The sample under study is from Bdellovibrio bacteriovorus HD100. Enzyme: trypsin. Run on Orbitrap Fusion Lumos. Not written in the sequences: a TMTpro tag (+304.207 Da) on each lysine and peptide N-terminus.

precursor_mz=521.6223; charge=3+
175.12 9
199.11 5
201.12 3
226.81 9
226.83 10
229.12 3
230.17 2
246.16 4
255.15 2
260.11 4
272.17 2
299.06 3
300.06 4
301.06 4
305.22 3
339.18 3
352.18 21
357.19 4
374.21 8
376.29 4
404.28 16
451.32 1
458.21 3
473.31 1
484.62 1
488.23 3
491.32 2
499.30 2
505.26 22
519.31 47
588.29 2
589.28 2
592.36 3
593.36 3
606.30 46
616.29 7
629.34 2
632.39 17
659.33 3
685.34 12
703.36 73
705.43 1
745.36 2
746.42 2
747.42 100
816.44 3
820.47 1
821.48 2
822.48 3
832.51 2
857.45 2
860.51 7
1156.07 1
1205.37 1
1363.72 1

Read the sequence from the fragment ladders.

The neutral mass calculated from the precursor m/z 521.6223 and charge 3+ is 1561.845 Da.

y ladder, starting at 19.018 for water plus a proton, read from the C-terminus:
y1 175.12: +156.10 = R
y2 246.16: +71.04 = A
y3 374.21: +128.05 = Q
y4 505.26: +131.05 = M
y5 606.30: +101.04 = T
y6 703.36: +97.06 = P
y7 816.44: +113.08 = L/I
The last y ion falls 746.41 short of MH+, which corresponds to residues left unassigned

b ladder (N-terminus first), start = proton (1.007):
b1 404.28: +403.27 = V with the terminal +304.21
b2 519.31: +115.03 = D
b3 632.39: +113.08 = L/I
b4 747.42: +115.03 = D
b5 860.51: +113.09 = L/I

The matched peptide is VDLDLPTMQAR, calculated mass 1561.846 Da. The masses do not tell L from I, so that choice is not read from the ladders.

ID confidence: secure
Peak identities:
175.12  y1+
199.11  PT internal
201.12  DL-CO internal
229.12  DL internal
246.16  y2+
260.11  MQ internal
305.22  tag ion
352.18  y6++
357.19  y3-NH3+
374.21  y3+
376.29  a1+
404.28  b1+
458.21  PTMQ internal
488.23  y4-NH3+
491.32  a2+
505.26  y4+
519.31  b2+
588.29  y5-H2O+
589.28  y5-NH3+
606.30  y5+
632.39  b3+
685.34  y6-H2O+
703.36  y6+
747.42  b4+
816.44  y7+
832.51  a5+
860.51  b5+